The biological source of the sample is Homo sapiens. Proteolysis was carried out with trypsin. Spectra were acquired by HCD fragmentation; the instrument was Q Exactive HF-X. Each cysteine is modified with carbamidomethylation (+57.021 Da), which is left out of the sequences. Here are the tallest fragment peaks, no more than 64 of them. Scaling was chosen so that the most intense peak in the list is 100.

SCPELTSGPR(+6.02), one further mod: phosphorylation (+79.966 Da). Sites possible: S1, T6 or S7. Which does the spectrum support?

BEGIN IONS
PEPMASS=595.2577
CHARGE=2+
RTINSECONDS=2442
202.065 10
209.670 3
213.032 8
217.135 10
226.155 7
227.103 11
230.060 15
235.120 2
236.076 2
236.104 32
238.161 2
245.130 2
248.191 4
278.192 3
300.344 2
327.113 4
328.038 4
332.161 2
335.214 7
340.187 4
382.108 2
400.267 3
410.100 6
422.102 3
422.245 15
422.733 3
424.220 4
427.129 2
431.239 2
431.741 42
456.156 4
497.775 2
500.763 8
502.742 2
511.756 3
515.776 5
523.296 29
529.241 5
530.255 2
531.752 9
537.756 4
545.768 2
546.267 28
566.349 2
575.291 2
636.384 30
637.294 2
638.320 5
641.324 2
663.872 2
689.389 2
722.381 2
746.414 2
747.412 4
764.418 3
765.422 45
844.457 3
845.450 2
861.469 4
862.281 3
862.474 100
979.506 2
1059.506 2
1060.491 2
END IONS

The peptide is S(+79.97)CPELTSGPR(+6.02), with the modification on S1. The modification must be on S1, not on T6, to fit y8++ at 431.741, y7 at 765.422 and y8 at 862.474. Placement on S1 fits y8++ at 431.741, y7 at 765.422 and y8 at 862.474; placement on S7 does not.

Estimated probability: 0.99
Peak assignments:
862.47  y8
765.42  y7
431.74  y8++
636.38  y6
523.30  y5
546.27  precursor-H3PO4++
422.25  y4
230.06  b2-H3PO4
227.10  internal PE
335.21  y3
328.04  b2
327.11  b3-H3PO4
340.19  internal PEL
747.41  y7-H2O
456.16  b4-H3PO4
844.46  y8-H2O
422.73  y8-H2O++
511.76  y9++
278.19  y2
845.45  y8-NH3